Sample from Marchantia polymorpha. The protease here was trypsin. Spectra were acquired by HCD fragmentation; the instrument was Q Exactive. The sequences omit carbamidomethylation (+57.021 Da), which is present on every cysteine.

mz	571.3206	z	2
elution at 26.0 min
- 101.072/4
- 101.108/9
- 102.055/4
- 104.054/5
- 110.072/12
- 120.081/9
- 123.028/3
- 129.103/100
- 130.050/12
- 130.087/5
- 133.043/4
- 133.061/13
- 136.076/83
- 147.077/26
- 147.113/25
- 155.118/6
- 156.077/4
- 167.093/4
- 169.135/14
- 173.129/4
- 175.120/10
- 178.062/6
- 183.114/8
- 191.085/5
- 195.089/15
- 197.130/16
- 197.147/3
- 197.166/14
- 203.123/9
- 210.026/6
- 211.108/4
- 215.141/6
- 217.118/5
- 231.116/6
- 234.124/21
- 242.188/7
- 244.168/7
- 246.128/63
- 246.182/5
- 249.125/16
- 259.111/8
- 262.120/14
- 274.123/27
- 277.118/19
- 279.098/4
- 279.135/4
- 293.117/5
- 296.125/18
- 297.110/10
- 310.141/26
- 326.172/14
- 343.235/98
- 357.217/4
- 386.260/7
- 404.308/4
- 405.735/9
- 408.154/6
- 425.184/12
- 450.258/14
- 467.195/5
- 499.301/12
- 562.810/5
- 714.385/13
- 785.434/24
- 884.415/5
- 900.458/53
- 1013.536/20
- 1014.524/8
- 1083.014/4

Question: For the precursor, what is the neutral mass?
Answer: The value is 1140.627 Da, the product of (m/z − 1.00728) and 2.

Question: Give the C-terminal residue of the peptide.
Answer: Residue: arginine (R).

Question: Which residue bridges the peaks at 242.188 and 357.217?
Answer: Observed difference: 115.029. Matching residue: aspartate (D). Residue mass: 115.027.

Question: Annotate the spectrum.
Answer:
175.120,y1 +R
499.301,y4 +PNL
714.385,y6 +SQ
785.434,y7 +A
900.458,y8 +D
1013.536,y9 +I
242.188,b2 +KI
357.217,b3 +D
101.108,a1
562.810,precursor-NH3++
101.072,imm(Q)

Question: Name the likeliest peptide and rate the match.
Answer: {"KIDASQPNLR": "firm, 99%"}

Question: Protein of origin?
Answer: MOSC domain-containing protein (Mp_4g08920, A0AAF6B7X2), residues 49 to 58.